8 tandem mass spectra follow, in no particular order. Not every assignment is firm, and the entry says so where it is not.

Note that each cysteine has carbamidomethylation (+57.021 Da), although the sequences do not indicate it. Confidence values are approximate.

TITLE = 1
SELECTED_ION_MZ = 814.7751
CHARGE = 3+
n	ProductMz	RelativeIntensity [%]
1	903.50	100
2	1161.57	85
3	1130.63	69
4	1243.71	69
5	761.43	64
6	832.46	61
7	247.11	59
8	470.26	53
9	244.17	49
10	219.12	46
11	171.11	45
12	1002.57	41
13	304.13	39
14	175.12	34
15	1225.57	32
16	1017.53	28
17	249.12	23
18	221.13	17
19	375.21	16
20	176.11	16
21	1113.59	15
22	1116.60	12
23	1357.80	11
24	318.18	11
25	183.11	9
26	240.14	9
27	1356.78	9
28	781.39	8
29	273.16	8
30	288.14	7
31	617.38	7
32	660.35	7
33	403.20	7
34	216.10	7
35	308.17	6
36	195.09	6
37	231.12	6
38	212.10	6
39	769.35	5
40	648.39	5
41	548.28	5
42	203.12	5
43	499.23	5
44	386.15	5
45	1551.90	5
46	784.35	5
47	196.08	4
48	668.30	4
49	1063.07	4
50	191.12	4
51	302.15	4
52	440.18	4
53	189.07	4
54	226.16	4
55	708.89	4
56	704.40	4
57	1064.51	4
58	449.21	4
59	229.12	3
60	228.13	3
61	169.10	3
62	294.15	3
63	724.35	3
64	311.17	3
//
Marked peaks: y1 +R 175.12, y5 617.38, y6 +S 704.40, y7 +G 761.43, y8 +A 832.46, y9 +A 903.50, y10 +V 1002.57, y11 +Q 1130.63, y12 +I 1243.71, y21(2+) 1063.07, b2 +VA 171.11, b3 +F 318.18, y11-NH3 1113.59, GH internal 195.09, AGS internal 216.10, FT-CO internal 221.13, QV internal 228.13, EV internal 229.12, FT internal 249.12, VGH internal 294.15, GHL internal 308.17
Call: VAFTGSTEVGHLIQVAAGSSNLKR
Posterior probability: 99%
Formula: C106H176N32O34; Share of listed intensity explained: 49%; Backbone bonds with an ion: 11 of 23; Stretches of unproven order: V1-A2, T4-L12, S20-K23

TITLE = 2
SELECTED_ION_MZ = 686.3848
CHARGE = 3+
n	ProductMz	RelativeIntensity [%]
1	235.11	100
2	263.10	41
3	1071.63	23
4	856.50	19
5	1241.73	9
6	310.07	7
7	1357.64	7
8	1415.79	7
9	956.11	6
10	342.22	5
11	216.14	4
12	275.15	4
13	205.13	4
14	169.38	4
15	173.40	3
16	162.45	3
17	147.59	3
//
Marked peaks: y8 856.50, y10 +SK 1071.63, y12 +AV 1241.73, b2 +DF 263.10, a2 235.11, SK internal 216.14
Call: DFLAGGIAAAVSKTAVAPIER
Posterior probability: 60%
Other contenders: anything else (40%)

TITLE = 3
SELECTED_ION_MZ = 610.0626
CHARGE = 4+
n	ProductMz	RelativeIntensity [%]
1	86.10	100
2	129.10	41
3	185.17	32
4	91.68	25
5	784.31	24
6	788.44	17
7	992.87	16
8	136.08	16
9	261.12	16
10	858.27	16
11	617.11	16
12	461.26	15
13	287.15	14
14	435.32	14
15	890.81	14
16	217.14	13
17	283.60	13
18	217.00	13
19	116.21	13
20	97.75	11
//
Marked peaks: y15(2+) 788.44, y1-H2O 129.10, imm(L/I) 86.10
Call: KDCEVVMM(+15.99)IGLPGAGKTTWVTK
Posterior probability: 35%
Other contenders: KDCEVVM(+15.99)MIGLPGAGKTTWVTK (25%); anything else (40%)
The site of the modification is ambiguous.

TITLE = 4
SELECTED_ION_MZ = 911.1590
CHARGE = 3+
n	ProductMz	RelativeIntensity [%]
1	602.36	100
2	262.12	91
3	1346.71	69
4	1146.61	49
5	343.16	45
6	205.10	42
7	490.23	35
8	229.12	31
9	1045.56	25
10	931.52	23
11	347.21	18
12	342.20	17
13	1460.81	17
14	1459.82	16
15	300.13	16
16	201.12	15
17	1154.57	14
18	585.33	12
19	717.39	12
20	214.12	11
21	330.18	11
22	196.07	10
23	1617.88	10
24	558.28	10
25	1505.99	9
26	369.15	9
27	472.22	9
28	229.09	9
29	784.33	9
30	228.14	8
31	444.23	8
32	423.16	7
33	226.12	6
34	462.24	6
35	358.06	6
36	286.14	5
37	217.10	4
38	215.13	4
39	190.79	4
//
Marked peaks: y5 602.36, y6 +D 717.39, y8 +TL 931.52, y9 +N 1045.56, y10 +T 1146.61, y12 +SL 1346.71, y13 +I 1459.82, y15 +SA 1617.88, b2 +FG 205.10, b3 +G 262.12, b5 +ID 490.23, y5-NH3 585.33, b5-H2O 472.22, a5 462.24, IS internal 201.12, VN internal 214.12, GGI internal 228.14, NN internal 229.09, ID internal 229.12, GID internal 286.14, NNA internal 300.13, IDI internal 342.20, GGID internal 343.16
Call: FGGIDILVNNASAISLTNTLDTPTKR
Posterior probability: 90%
Formula: C119H199N33O40; Share of listed intensity explained: 82%; Backbone bonds with an ion: 11 of 25; Stretches of unproven order: F1-G2, I4-D5, I6-A11, S12-A13, S15-L16, T19-L20, T22-R26

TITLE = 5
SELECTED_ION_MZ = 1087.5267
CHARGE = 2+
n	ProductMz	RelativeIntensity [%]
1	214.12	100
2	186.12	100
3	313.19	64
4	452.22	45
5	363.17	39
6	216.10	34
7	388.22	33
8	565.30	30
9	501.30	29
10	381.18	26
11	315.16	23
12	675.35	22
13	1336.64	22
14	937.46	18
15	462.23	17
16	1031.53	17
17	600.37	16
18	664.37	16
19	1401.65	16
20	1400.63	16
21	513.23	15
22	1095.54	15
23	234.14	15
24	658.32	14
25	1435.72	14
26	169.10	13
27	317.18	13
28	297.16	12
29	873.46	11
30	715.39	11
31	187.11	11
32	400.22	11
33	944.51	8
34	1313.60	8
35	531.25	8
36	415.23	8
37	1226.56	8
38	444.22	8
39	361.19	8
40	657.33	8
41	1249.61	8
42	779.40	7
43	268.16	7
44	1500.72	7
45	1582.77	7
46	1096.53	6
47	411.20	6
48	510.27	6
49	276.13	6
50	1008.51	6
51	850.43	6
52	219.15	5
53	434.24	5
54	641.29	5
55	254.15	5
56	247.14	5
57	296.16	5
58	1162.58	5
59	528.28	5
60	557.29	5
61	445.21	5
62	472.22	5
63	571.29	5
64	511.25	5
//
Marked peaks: y2 +SK 234.14, y3 +M(+15.99) 381.18, y4 +A 452.22, y5 +L 565.30, y6 +V 664.37, y7 +D 779.40, y8 +A 850.43, y9 +S 937.46, y10 +A 1008.51, y11 +S 1095.54, y12 +M 1226.56, y13 +S 1313.60, y14 +S 1400.63, b2 +NV 214.12, b3 +V 313.19, b4 +S 400.22, b5 +Q 528.28, b6 +F 675.35, y3-CH4SO 317.18, y3-H2O 363.17, y4-CH4SO 388.22, y5-CH4SO 501.30, y6-CH4SO 600.37, y9-CH4SO 873.46, y10-CH4SO 944.51, y11-CH4SO 1031.53, y12-CH4SO 1162.58, y13-CH4SO 1249.61, y14-CH4SO 1336.64, y16-CH4SO 1582.77, b3-NH3 296.16, b5-H2O 510.27, b5-NH3 511.25, b6-H2O 657.33, b6-NH3 658.32, a2 186.12, VS-H2O internal 169.10, VS internal 187.11, SQ internal 216.10, FV-CO internal 219.15, FV internal 247.14, QF internal 276.13, VSQ-H2O internal 297.16, VSQ internal 315.16, VSQF internal 462.23
Call: NVVSQFVSSMSASADVLAM(+15.99)SK
Posterior probability: 99%
Formula: C91H152N24O33S2; Share of listed intensity explained: 86%; Backbone bonds with an ion: 18 of 20; Stretches of unproven order: N1-V2, S20-K21

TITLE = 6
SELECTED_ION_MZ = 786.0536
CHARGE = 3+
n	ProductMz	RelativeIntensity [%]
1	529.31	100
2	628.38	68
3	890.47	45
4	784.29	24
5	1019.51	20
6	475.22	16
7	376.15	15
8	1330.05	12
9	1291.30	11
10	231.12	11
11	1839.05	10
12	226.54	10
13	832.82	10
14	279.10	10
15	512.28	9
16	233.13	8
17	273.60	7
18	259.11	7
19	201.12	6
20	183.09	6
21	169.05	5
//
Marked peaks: y5 529.31, y6 +V 628.38, y8 +FD 890.47, y9 +E 1019.51, y5-NH3 512.28, YD internal 279.10, PYD internal 376.15, PYDV internal 475.22
Call: KTQPYDVYDQVEFDVPIGSR
Posterior probability: 60%
Other contenders: anything else (40%)

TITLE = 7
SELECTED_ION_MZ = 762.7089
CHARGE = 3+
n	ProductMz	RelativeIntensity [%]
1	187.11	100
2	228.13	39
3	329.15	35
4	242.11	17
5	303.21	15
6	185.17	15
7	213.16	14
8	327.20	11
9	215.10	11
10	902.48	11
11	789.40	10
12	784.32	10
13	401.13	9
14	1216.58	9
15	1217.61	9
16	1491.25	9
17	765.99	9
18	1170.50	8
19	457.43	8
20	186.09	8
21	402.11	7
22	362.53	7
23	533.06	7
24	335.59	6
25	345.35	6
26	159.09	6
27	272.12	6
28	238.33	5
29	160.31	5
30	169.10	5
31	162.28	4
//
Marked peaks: y2 +RK 303.21, y6 789.40, y7 +I 902.48, y10 +GPC 1216.58, b2 +DV 215.10, b3 +G 272.12, b4 +G 329.15, a2 187.11, IV-CO internal 185.17, AN internal 186.09, IV internal 213.16, GGI internal 228.13, VGGI internal 327.20, imm(W) 159.09
Call: DVGGIVLANACGPCIGQWDRK
Posterior probability: 90%
Formula: C97H156N30O30S2; Share of listed intensity explained: 68%; Backbone bonds with an ion: 7 of 20; Stretches of unproven order: D1-V2, I5-C11, G12-C14, G16-D19, R20-K21

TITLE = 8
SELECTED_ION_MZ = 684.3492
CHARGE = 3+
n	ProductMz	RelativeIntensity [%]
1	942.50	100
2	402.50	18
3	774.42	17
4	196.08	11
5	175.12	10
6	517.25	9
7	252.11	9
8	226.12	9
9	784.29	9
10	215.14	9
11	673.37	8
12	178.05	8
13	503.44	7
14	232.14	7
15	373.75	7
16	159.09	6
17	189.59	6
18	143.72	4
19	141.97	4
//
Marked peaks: y1 +R 175.12, y2 +G 232.14, y6 673.37, y7 +T 774.42, y9 +PA 942.50, b4 517.25, HN internal 252.11, imm(W) 159.09
Call: SDKWIDIHNPATNEVVGR
Posterior probability: 90%
Formula: C89H139N27O29; Share of listed intensity explained: 64%; Backbone bonds with an ion: 6 of 17; Stretches of unproven order: S1-W4, I5-N9, P10-A11, N13-V16

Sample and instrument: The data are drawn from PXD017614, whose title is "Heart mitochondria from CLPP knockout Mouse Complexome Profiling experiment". Organism(s): Mus musculus. Digested with trypsin. Instrument | Q Exactive. These are deconvoluted peaks, so an ion of higher charge, the precursor included, can appear at its 1+ m/z.